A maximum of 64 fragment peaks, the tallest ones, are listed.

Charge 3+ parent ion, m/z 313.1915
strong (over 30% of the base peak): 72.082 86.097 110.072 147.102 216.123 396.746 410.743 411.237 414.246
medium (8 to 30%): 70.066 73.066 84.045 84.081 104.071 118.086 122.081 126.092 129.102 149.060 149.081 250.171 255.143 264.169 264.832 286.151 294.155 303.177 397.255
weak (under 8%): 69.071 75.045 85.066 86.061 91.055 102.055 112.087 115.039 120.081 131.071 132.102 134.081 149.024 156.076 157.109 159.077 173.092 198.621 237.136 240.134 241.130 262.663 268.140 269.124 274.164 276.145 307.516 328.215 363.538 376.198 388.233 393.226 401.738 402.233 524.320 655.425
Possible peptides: {"REKIGVHV": 0.99}
Mods: none; Formula: C41H72N14O11; Error: +2.3 ppm; Bonds covered: 5 of 7; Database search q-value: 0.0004; Observed mass: 936.553 Da
Peak identities: 86.097 -> imm. L/I, 72.082 -> imm. V, 411.237 -> y4, 110.072 -> imm. H, 414.246 -> b3, 410.743 -> b7^2, 255.143 -> y2, 84.081 -> imm. K-17, 118.086 -> y1, 294.155 -> int(GVH), 286.151 -> b2, 264.169 -> b4^2, 84.045 -> imm. E-18, 102.055 -> imm. E, 401.738 -> b7-18^2, 524.320 -> y5, 307.516 -> prec-17^3, 112.087 -> imm. R-17, 402.233 -> b7-17^2, 198.621 -> b3-18^2, 262.663 -> y5^2, 393.226 -> y4-18, 268.140 -> b2-18, 237.136 -> y2-18, 269.124 -> b2-17

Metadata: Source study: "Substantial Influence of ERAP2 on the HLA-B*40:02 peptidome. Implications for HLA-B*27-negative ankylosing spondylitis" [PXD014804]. Species: Homo sapiens. Sample conditions: strain: HMy2.C1R transfected with HLA-B*40:02; material: B lymphoblastoid cells; extract: HLA class I-bound peptides (W6/32 immunoaffinity, acid elution). Digestion protocol: none (no protease). Precursors were fragmented using HCD; instrument: Q Exactive.